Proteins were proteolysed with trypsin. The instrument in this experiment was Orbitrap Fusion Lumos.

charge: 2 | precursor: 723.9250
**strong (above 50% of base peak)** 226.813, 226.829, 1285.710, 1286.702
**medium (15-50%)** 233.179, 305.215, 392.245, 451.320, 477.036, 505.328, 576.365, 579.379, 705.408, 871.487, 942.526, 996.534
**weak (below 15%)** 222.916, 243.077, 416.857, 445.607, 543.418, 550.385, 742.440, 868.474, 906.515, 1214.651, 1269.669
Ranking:
- [+304.2071]-SIAEYQK[+304.2071], 0.99
PTMs: a TMTpro tag on the N-terminus and a TMTpro tag on K7
Molecular formula: C53[13C]14H109N11[15N]4O19
Matched intensity: 35%
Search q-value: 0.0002
Neutral mass: 1445.835 Da
Order taken from the database: none
Ion assignments:
- 451.320: y1
- 579.379: y2
- 742.440: y3
- 871.487: y4
- 942.526: y5
- 392.245: b1
- 505.328: b2
- 576.365: b3
- 705.408: b4
- 868.474: b5
- 996.534: b6
- 305.215: intact tag